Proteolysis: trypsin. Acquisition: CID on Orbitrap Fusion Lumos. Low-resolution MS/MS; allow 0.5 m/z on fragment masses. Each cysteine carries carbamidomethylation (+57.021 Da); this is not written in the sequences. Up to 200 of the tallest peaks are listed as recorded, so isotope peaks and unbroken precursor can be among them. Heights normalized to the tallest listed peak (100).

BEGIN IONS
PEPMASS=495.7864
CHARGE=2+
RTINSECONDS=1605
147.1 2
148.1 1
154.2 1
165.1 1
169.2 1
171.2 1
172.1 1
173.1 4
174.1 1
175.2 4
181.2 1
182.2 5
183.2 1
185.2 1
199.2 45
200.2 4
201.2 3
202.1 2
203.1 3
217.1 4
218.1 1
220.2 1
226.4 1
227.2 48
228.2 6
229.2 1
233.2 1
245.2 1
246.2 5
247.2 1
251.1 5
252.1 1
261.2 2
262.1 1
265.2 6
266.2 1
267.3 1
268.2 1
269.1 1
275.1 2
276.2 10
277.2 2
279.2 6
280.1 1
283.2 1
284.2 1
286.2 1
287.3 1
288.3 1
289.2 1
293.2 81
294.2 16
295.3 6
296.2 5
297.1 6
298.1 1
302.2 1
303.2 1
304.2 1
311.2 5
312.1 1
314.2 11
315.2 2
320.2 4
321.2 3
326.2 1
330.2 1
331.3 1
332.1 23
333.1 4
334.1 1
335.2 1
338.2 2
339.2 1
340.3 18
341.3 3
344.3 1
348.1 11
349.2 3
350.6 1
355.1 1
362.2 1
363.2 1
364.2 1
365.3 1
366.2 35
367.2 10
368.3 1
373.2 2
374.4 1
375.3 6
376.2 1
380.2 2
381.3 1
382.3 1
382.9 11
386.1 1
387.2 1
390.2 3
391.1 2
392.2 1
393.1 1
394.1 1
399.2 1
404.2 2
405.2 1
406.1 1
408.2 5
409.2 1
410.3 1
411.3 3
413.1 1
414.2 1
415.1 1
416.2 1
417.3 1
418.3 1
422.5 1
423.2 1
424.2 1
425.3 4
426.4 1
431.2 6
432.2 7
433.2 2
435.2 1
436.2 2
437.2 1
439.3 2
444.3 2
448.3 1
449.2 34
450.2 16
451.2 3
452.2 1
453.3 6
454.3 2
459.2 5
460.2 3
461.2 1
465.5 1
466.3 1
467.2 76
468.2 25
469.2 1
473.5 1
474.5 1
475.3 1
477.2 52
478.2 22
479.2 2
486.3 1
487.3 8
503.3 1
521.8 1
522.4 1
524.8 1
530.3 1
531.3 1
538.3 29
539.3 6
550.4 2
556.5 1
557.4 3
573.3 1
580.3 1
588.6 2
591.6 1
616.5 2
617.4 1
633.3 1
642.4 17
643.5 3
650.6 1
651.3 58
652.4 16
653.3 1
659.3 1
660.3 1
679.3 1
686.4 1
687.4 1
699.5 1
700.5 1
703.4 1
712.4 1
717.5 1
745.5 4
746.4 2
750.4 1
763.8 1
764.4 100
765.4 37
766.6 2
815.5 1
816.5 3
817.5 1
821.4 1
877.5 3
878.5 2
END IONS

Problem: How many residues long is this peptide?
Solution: Residue count: 8.

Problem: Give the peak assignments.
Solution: y6 = 764.4 | y5 = 651.3 | b2 = 227.2 | a2 = 199.2 | y6 M+1 = 765.4 | y4 = 538.3 | b3 = 340.3 | y5 M+1 = 652.4 | y6++ = 382.9 | y4 M+1 = 539.3 | y3 = 375.3 | b4 = 453.3 | y2 = 246.2 | a4 = 425.3 | b6 = 745.5 | y1 = 175.2 | y7 = 877.5 | b7 = 816.5 | b5 = 616.5 | b4 M+1 = 454.3 | b6 M+1 = 746.4 | y7 M+1 = 878.5 | b7 M+1 = 817.5 | y3 M+1 = 376.2 | b5 M+1 = 617.4

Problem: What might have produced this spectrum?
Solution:
  LLILM(diox)EAR 90%